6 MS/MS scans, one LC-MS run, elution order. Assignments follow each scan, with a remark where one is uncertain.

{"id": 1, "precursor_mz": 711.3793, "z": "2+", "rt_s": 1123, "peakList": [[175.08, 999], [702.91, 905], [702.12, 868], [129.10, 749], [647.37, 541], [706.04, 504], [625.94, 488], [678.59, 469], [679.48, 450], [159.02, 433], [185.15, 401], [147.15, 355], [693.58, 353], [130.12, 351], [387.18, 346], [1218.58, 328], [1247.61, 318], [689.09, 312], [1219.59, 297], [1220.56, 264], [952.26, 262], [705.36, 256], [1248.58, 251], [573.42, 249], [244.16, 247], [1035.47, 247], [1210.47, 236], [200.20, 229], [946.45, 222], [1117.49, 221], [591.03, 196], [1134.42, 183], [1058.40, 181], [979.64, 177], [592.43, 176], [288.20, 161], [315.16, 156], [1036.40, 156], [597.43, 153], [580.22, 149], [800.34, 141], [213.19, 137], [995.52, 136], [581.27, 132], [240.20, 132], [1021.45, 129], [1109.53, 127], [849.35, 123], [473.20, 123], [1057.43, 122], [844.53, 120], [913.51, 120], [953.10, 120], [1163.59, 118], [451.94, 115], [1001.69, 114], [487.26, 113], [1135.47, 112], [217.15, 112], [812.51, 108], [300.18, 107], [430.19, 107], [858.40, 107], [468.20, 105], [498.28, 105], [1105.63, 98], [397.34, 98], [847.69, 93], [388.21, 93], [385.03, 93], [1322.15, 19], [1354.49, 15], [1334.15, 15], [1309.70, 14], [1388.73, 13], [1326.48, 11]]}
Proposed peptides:
1) SVTGNFSRGEVIR (prob. 40%)
2) something unlisted (prob. 60%)
Annotated peaks: 175.08 -> y1, 702.12 -> prec-H2O^2, 159.02 -> a2, 387.18 -> y3, 1247.61 -> b12, 1248.58 -> b12 M+1, 573.42 -> y5, 1035.47 -> b10, 946.45 -> y8-NH3, 1117.49 -> b11-NH3 or y10-NH3, 1134.42 -> b11 or y10, 288.20 -> y2 or b3, 1036.40 -> b10 M+1, 849.35 -> b8, 498.28 -> y4-H2O, 388.21 -> y3 M+1

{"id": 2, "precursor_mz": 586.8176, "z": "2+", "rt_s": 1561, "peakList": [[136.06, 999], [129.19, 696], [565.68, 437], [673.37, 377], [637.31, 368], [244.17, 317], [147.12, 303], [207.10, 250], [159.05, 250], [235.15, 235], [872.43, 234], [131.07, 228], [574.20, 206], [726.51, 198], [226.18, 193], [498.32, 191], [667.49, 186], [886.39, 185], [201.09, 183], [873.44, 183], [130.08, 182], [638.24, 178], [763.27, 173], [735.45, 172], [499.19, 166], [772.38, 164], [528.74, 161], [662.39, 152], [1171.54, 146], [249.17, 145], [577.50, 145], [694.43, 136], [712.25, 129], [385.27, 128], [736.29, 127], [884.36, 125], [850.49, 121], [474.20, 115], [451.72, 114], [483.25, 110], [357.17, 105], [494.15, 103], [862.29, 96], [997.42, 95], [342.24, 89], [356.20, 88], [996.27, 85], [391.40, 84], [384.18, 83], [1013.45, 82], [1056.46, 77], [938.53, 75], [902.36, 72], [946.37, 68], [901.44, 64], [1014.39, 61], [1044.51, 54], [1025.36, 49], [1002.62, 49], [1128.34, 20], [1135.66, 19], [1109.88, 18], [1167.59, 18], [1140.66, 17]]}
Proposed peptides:
1) SAQNVVNALEK (prob. 95%)
Annotated peaks: 129.19 -> y1-H2O, 673.37 -> y6, 147.12 -> y1, 159.05 -> b2, 131.07 -> a2, 574.20 -> y5, 886.39 -> y8, 772.38 -> y7, 483.25 -> b5-NH3, 384.18 -> b4-NH3

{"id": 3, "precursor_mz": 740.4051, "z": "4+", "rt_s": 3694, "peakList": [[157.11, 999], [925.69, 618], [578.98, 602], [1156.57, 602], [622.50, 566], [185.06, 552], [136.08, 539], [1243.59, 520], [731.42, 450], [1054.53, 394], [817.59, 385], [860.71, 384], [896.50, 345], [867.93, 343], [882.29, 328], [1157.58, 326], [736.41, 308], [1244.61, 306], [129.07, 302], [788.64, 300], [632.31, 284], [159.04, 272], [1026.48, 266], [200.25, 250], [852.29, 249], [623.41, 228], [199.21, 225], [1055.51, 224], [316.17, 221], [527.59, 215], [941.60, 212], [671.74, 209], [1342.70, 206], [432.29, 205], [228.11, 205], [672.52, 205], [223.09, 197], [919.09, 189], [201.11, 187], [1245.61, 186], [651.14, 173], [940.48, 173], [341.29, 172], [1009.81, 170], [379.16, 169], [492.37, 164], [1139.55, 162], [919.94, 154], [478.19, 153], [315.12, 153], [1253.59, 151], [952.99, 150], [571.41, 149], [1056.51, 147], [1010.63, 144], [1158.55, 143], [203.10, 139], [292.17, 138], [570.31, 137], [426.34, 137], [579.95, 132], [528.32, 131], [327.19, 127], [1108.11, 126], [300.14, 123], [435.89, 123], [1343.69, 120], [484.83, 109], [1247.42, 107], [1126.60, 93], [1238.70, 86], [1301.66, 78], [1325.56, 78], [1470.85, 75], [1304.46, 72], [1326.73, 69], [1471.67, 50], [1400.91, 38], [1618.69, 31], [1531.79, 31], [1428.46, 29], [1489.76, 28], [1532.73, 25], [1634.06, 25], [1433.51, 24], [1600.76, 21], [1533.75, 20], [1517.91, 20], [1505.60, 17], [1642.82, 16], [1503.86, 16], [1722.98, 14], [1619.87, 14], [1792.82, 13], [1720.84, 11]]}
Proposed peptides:
1) AIMVNGRVVNIASYQVSPNDVVSIREK (prob. 99%)
Annotated peaks: 157.11 -> a2, 925.69 -> y25^3, 578.98 -> y10^2, 1156.57 -> y10, 622.50 -> y11^2, 185.06 -> b2, 136.08 -> immonium Y, 1243.59 -> y11, 731.42 -> y6, 1054.53 -> b10, 817.59 -> y14^2, 860.71 -> y15^2, 896.50 -> y16^2, 1157.58 -> y10 M+1, 1244.61 -> y11 M+1, 129.07 -> y1-H2O, 632.31 -> y5, 1055.51 -> b10 M+1, 316.17 -> b3, 941.60 -> b18-H2O^2, 671.74 -> y12^2, 1342.70 -> y12, 432.29 -> y3, 940.48 -> b9, 1009.81 -> y18^2, 1139.55 -> y10-NH3 or a11, 952.99 -> y17^2, 1343.69 -> y12 M+1, 1238.70 -> b12, 1720.84 -> y15

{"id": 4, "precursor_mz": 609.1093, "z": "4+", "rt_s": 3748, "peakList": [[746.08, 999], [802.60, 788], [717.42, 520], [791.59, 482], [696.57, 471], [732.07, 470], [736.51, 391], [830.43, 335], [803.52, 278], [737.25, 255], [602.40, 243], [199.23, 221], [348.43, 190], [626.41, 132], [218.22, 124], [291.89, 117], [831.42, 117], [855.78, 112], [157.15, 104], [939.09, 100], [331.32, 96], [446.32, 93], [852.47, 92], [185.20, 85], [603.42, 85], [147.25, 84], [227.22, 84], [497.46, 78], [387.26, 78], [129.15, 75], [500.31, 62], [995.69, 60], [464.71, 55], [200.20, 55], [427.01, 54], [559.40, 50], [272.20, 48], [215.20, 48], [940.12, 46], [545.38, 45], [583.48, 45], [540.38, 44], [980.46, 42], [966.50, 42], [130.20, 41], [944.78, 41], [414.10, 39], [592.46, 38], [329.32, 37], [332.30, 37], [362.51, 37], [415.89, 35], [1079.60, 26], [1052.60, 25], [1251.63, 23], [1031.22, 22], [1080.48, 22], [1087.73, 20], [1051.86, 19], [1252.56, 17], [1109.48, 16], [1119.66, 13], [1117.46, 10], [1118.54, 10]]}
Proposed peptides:
1) LLNRLIEPTRGQVLIDGVDIAK (prob. 99%)
Annotated peaks: 746.08 -> b13^2, 802.60 -> b14^2, 717.42 -> y7, 791.59 -> y15^2, 696.57 -> b12^2, 736.51 -> y20^3, 830.43 -> y8, 602.40 -> y6, 199.23 -> a2, 218.22 -> y2, 831.42 -> y8 M+1, 855.78 -> y16^2, 331.32 -> y3, 446.32 -> y4, 852.47 -> b7, 603.42 -> y6 M+1, 147.25 -> y1, 227.22 -> b2, 497.46 -> b4, 129.15 -> y1-H2O, 427.01 -> b7^2, 545.38 -> y5, 592.46 -> b5-H2O, 362.51 -> b6^2, 415.89 -> y8^2, 1052.60 -> b19^2

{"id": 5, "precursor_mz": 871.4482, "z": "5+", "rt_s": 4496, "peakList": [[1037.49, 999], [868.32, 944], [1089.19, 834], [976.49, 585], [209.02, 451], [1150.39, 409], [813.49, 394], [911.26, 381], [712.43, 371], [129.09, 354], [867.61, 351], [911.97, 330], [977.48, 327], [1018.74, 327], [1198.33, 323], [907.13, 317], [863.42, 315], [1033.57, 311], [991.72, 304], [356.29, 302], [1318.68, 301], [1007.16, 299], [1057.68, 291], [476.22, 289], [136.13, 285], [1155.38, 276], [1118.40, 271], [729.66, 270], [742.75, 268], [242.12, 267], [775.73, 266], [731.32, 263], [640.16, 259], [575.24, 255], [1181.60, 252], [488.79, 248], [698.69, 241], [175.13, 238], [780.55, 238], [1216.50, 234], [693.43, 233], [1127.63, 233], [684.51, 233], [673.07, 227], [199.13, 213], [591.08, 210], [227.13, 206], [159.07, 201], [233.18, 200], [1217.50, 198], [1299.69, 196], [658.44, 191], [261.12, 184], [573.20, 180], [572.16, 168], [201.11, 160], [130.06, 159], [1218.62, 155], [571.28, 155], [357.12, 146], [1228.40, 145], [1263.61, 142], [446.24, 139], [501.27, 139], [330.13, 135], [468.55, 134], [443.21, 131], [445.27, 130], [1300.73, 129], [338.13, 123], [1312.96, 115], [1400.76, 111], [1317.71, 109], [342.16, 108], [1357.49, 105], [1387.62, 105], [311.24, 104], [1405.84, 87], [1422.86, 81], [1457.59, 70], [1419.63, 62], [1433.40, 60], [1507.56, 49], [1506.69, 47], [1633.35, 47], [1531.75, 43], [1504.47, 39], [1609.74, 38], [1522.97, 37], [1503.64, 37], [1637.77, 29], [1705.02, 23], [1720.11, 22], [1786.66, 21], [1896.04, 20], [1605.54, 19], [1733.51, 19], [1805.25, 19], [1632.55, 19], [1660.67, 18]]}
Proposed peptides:
1) HAFATHLLNHGADLRVVQMLLGHSDLSTTQIYTHVATER (prob. 99%)
Annotated peaks: 1089.19 -> b30^3, 976.49 -> y8, 209.02 -> b2, 813.49 -> y7, 712.43 -> y6, 867.61 -> y23^3, 977.48 -> y8 M+1, 1198.33 -> b22^2, 356.29 -> b3, 1318.68 -> y11, 476.22 -> y4, 136.13 -> immonium Y, 575.24 -> y5, 1181.60 -> b11-H2O, 488.79 -> y8^2, 175.13 -> y1, 693.43 -> b13^2, 572.16 -> b10^2, 446.24 -> b8^2, 338.13 -> b3-H2O, 1419.63 -> y12, 1507.56 -> y13 M+1, 1506.69 -> y13, 1637.77 -> b15-NH3

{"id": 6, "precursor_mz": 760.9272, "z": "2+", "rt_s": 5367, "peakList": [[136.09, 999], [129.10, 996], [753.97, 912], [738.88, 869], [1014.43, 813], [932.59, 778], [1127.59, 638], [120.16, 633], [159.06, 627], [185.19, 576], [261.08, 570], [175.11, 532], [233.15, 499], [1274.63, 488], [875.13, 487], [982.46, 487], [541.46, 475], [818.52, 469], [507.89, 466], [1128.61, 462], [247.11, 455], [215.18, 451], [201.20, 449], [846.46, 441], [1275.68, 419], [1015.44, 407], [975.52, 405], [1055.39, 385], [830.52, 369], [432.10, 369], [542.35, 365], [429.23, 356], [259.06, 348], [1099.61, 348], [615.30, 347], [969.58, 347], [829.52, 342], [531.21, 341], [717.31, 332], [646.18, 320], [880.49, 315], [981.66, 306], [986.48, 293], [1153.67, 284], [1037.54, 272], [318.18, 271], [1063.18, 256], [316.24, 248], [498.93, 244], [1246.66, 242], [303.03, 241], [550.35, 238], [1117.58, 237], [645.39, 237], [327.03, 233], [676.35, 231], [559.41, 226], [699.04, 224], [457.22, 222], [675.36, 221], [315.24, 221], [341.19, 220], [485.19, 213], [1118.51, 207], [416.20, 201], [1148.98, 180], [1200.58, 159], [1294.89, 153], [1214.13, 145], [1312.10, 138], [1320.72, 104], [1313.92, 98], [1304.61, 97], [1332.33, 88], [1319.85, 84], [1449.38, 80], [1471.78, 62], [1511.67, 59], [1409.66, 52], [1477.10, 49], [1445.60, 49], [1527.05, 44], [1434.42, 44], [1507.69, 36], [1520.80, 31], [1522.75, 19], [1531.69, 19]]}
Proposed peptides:
1) LATRFGISPALFID (prob. 85%)
2) something unlisted (prob. 15%)
Annotated peaks: 1014.43 -> b10, 932.59 -> y9, 1127.59 -> b11, 120.16 -> immonium F, 185.19 -> b2, 1274.63 -> b12, 507.89 -> b10^2, 1128.61 -> b11 M+1, 247.11 -> y2, 846.46 -> b8, 1275.68 -> b12 M+1, 1015.44 -> b10 M+1, 646.18 -> b6, 986.48 -> a10, 1246.66 -> a12, 675.36 -> y6

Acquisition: Peptides were generated by digestion with trypsin. Peptides were fragmented with HCD and the spectra were recorded on Orbitrap Fusion. Fragment tolerance: 0.5 m/z.